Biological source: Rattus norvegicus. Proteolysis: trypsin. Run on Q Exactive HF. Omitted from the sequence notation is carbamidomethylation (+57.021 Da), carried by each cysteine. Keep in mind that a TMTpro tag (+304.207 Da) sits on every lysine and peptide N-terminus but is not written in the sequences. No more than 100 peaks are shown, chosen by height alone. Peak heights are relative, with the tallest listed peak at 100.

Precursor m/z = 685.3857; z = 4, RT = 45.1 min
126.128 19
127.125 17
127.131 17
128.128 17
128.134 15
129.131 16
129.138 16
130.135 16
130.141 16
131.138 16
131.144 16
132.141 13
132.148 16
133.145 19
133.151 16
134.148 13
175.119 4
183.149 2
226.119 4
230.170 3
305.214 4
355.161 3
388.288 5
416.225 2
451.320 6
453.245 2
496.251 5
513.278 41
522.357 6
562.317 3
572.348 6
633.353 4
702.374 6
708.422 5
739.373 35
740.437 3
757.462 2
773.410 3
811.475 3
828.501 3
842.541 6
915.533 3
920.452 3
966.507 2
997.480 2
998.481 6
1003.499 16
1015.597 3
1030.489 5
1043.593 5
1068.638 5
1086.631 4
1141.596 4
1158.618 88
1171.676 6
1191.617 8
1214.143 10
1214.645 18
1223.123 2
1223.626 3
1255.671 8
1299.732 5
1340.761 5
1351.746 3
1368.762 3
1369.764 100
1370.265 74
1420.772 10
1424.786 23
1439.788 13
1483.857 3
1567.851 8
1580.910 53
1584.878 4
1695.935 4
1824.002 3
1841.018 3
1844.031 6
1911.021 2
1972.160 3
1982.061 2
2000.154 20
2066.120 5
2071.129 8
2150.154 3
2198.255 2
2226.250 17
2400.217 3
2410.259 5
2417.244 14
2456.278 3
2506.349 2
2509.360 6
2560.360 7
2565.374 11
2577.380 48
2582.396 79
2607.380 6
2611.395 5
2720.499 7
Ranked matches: {"RQPAASQDPLAQKPEPPGSR": 0.99}
Modified residues: only the fixed ones | Molecular formula: C106[13C]14H198N32[15N]4O36 | Calculated mass: 2737.5121 Da | Explained intensity: 68% | Protein: Phosphodiesterase (Pde2a, A0ABK0LZC4) | Protein's organism: Rattus norvegicus | Order not shown by the fragments: R1-Q2, P3-A4, P14-E15, P17-S19
Identified fragments: 175.119: y1 | 416.225: y4 | 513.278: y5 | 739.373: y7 | 1171.676: y8 | 1299.732: y9 | 1483.857: y11 | 1580.910: y12 | 1695.935: y13 | 1824.002: y14 | 1911.021: y15 | 1982.061: y16 | 2150.154: y18 | 757.462: b4 | 828.501: b5 | 915.533: b6 | 1043.593: b7 | 1158.618: b8 | 1255.671: b9 | 1368.762: b10 | 1439.788: b11 | 1567.851: b12 | 2000.154: b13 | 2226.250: b15 | 496.251: y5-17 | 572.348: b2-17 | 740.437: b4-17 | 811.475: b5-17 | 1141.596: b8-17 | 1015.597: a7 | 1340.761: a10 | 1972.160: a13 | 2198.255: a15 | 1369.764: p^2+ | 226.119: int. QP | 842.541: int. PLAQK | 305.214: tag ion | 126.128: reporter | 127.125: reporter | 127.131: reporter | 128.128: reporter | 128.134: reporter | 129.131: reporter | 129.138: reporter | 130.135: reporter | 130.141: reporter | 131.138: reporter | 131.144: reporter | 132.141: reporter | 132.148: reporter | 133.145: reporter | 133.151: reporter | 134.148: reporter | 1370.265: p^2+ isotope